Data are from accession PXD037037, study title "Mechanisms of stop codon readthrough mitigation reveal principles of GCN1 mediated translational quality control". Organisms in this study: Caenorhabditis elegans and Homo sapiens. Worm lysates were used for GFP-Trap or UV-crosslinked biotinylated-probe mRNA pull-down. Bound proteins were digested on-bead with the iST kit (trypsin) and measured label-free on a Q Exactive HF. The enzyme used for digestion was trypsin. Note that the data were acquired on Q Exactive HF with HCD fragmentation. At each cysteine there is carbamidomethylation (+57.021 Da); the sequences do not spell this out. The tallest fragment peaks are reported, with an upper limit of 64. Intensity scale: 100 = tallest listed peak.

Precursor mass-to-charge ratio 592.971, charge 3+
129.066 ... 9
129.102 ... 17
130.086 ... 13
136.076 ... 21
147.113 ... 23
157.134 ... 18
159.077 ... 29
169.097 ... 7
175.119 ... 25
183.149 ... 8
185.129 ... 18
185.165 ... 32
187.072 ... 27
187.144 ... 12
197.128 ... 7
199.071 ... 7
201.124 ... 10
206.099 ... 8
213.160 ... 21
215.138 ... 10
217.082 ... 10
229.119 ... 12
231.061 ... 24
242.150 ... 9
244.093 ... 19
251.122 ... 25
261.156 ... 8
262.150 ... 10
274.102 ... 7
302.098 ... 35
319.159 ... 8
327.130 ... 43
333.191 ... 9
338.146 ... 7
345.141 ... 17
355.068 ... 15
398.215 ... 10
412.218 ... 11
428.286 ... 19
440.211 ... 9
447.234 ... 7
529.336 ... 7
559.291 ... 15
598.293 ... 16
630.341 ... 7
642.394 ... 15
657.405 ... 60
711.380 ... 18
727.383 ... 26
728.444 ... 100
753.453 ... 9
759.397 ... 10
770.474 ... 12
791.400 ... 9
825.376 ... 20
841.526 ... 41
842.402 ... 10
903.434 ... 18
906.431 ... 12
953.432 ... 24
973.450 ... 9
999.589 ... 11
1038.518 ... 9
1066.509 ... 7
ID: (-17.03)-QEIDRAEQLLAEHNK
Match probability: 90%
Formula: C75H121N23O27; Calculated monoisotopic mass: 1775.8802 Da; Cleavages seen: 7 of 14; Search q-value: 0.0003; Protein match: Secreted protein (CELE_T12D8.5, O45783); Residues: 67-81; Protein's organism: Caenorhabditis elegans; Neutral mass: 1775.891 Da; Order not fixed by the main ion series: Q1-E7, A11-E12
Ions assigned: 147.11 y1; 261.16 y2; 398.22 y3; 598.29 y5; 711.38 y6; 825.38 b7; 953.43 b8; 1066.51 b9; 129.10 y1-H2O; 130.09 y1-NH3; 1038.52 a9
Probably co-isolated: DAGTIAGLNVVR, charge 2, m/z 593.33; its peaks: 175.12 y1; 187.07 b2; 244.09 b3; 345.14 b4; 657.41 y6; 728.44 y7; 841.53 y8; 999.59 y10